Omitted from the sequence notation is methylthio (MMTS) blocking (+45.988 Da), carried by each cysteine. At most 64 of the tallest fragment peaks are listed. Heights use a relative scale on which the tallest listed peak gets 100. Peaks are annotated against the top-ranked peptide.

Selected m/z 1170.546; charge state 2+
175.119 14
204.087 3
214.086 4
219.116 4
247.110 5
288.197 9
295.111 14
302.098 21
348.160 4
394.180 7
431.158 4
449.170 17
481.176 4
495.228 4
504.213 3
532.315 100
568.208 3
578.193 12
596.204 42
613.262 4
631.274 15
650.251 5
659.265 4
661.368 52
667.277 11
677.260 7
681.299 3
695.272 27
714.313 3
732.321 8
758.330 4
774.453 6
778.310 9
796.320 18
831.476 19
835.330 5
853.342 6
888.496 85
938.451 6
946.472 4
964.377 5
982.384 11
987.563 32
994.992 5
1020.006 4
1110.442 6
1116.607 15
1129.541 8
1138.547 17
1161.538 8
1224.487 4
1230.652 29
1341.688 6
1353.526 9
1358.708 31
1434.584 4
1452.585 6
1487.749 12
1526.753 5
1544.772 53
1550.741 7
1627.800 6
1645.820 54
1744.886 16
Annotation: y1 175.119, internal M(+15.99)V-CO 219.116, internal M(+15.99)V 247.110, internal FM(+15.99) 295.111, b3 302.098, internal M(+15.99)VT 348.160, internal FM(+15.99)V 394.180, b4-H2O 431.158, b4 449.170, internal GEFM(+15.99) 481.176, internal FM(+15.99)VT 495.228, a5 568.208, b5-H2O 578.193, b5 596.204, b6-CH4SO 631.274, y5 661.368, a6 667.277, b6-H2O 677.260, b6 695.272, b7-CH4SO 732.321, y6 774.453, b7-H2O 778.310, b7 796.320, y7 831.476, b8-H2O 835.330, b8 853.342, y8 888.496, y17(2+) 946.472, b9-H2O 964.377, b9 982.384, y9 987.563, y18(2+) 1020.006, b10 1110.442, y10 1116.607, p-CH4SO(2+) 1138.547, p-H2O(2+) 1161.538, b11 1224.487, y11 1230.652, y12-NH3 1341.688, b12 1353.526, y12 1358.708, b13-H2O 1434.584, b13 1452.585, y13 1487.749, y14-H2O 1526.753, y14 1544.772, y15-H2O 1627.800, y15 1645.820, y16 1744.886
Candidates: {"DGEFM(+15.99)VTGEQNEVGGIEPFLR": 0.99}
PTMs: oxidation on M5 | Calculated mass: 2339.0740 Da | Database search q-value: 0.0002 | Order taken from the database: D1-E3, E17-L20

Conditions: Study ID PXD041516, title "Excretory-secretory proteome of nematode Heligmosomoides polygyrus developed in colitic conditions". The specimen is from Heligmosomoides polygyrus bakeri. The sample: material: excretory-secretory products; time: L4 stage (6 days post infection). Digestion: trypsin. The instrument was LTQ Orbitrap Elite.